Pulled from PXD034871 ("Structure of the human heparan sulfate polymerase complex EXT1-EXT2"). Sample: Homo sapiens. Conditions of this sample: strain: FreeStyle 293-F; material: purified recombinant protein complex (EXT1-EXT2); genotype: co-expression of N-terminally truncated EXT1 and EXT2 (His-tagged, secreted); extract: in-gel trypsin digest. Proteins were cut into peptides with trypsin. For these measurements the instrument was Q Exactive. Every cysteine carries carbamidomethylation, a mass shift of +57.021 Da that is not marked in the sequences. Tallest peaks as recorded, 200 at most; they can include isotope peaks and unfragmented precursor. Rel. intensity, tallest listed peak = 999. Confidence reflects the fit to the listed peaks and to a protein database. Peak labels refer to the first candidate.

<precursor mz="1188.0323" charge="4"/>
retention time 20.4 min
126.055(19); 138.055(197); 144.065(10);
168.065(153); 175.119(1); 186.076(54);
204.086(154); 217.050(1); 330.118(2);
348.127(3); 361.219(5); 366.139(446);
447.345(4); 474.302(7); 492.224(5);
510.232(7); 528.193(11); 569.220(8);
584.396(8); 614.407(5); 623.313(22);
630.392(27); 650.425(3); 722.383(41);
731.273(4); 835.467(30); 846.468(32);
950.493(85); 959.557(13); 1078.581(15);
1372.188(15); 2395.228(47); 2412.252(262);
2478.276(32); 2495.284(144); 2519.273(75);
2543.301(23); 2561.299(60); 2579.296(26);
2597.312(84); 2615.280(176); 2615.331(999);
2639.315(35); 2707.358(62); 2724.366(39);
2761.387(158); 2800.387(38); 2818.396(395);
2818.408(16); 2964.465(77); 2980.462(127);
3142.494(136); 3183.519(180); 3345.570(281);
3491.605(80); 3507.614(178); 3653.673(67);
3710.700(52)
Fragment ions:
- y6, 630.392
- y8 +SE, 846.468
- y9 +L, 959.557
- b6, 623.313
- b7 +V, 722.383
- b8 +L, 835.467
- b9 +D, 950.493
- b10 +K, 1078.581
- HexNAc fragment oxonium, 138.055
- HexNAc-2H2O oxonium, 168.065
- HexNAc-H2O oxonium, 186.076
- HexNAc oxonium, 204.086
- HexHexNAc oxonium, 366.139
- Hex2HexNAc oxonium, 528.193
- Y0, 2412.252
- Y1, 2615.331
- Y1+Fuc, 2761.387
- Y2, 2818.408
- Y2+Fuc, 2964.465
- Y3, 2980.462
- Y4, 3142.494
Rank 1: HGESVLVLDKCTN(+2336.85)LSEGVLSVR
Estimated probability: 0.90
Mods: an N-glycan of composition HexNAc6Hex6Fuc1 on N13 | Monoisotopic mass: 4748.0989 Da | Mass error: +0.2 ppm | Bond coverage: 8 of 21 | Protein: Exostosin-2 (EXT2, Q93063) | Position in protein: 276-297 | Organism: Homo sapiens | Precursor neutral mass: 4748.100 Da | Residues whose order the peaks leave open: H1-L6, C11-N13, S15-E16, G17-R22